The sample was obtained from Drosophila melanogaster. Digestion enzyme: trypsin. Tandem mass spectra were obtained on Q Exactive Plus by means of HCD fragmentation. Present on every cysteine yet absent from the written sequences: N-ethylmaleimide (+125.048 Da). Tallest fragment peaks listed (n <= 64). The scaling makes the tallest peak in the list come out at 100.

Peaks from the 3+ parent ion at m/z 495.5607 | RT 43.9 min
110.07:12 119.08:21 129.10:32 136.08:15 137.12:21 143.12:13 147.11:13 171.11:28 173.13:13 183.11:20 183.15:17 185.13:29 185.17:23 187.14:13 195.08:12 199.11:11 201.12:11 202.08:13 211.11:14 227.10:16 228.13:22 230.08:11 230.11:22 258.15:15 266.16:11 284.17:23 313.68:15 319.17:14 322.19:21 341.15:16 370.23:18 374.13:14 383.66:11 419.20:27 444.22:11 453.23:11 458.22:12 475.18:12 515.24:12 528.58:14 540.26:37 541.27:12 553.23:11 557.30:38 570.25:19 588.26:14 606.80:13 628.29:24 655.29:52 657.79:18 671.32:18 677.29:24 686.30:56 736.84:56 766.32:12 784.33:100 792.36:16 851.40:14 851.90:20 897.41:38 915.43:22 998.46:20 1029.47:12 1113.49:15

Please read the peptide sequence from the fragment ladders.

The precursor at m/z 495.5607 with charge 3+ has a neutral mass of 1483.660 Da.

y series, C-terminal residue first, counted from water plus a proton (19.018):
y1 185.13: +166.11 = R(+10.01)
y2 322.19: +137.06 = H
y3 453.23: +131.04 = M
y4 540.26: +87.03 = S
y5 655.29: +115.03 = D
y6 784.33: +129.04 = E
y7 897.41: +113.08 = L/I
y8 998.46: +101.05 = T
y9 1113.49: +115.03 = D
Subtracting the last y ion from MH+: 371.18 = an unassigned stretch

b series from the N-terminal end, starting value H+ (1.007):
b2 171.11: +170.10 = a gap that fits A + V, or G + L/I (order open)
b3 258.15: +87.04 = S
b? 588.26: +330.11 = an unassigned stretch

Joining the ladders at b 258.15 and y 1113.49: 114.03 = N

Partial sequence: {170.10}SNDTLEDSMHR(+10). Each L may be isoleucine.

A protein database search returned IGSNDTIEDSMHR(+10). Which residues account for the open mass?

170.10: IG, 170.106 by calculation
Its calculated mass is 1483.660 Da, and the precursor gives 1483.660.

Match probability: 99%
Labelled peaks:
* 110.07 = imm. H
* 143.12 = a2
* 171.11 = b2
* 185.13 = y1
* 202.08 = internal-SN
* 230.08 = internal-ND
* 258.15 = b3
* 322.19 = y2
* 374.13 = internal-GSND
* 383.66 = y6-H2O(2+)
* 453.23 = y3
* 540.26 = y4
* 570.25 = b6-H2O
* 588.26 = b6
* 655.29 = y5
* 657.79 = y11(2+)
* 677.29 = y12-H2O(2+)
* 686.30 = y12(2+)
* 766.32 = y6-H2O
* 784.33 = y6
* 897.41 = y7
* 998.46 = y8
* 1113.49 = y9